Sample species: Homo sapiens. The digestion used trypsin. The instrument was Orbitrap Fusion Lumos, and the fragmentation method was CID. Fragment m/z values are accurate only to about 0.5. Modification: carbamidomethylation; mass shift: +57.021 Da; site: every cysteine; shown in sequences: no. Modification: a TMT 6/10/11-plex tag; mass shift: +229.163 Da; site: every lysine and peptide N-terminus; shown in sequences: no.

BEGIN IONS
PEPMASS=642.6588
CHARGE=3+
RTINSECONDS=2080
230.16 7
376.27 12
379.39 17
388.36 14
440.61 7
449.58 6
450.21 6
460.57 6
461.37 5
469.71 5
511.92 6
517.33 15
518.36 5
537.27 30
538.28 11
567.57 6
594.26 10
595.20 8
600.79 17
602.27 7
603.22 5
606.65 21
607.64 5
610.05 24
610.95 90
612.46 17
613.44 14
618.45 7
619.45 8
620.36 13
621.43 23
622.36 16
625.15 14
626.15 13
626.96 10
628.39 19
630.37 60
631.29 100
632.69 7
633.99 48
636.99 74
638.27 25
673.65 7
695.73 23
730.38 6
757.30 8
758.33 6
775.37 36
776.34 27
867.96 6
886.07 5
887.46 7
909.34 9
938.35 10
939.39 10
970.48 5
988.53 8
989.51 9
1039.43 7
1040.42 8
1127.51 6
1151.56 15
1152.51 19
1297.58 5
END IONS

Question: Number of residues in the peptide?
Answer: Residue count: 15.

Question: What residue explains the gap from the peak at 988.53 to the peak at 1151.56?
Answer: The step is 163.03; tyrosine (Y) has residue mass 163.06 and matches it.

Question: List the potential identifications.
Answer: SVTLPCTYHTSTSSR 99%

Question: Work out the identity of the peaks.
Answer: y7-H2O^2+ 379.39, y7^2+ or a2 388.36, y4 450.21, y8^2+ 469.71, b3 517.33, b3 isotope 518.36, y5 537.27, y5 isotope 538.28, b4-H2O 612.46, y6-H2O 620.36, b4 630.37, p-H2O^3+ 636.99, y6 638.27, b10^2+ 695.73, y7-H2O 757.30, y7 775.37, b6 887.46, y8 938.35, b7-H2O 970.48, b7 988.53, y9 1039.43, b8 1151.56

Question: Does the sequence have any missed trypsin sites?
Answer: There are none.

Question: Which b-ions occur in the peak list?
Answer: b3, b4, b6, b7, b8 and b10.

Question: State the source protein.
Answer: Cell surface A33 antigen (GPA33, Q99795), residues 38 to 52.

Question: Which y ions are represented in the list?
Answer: y4, y5, y6, y7, y8 and y9.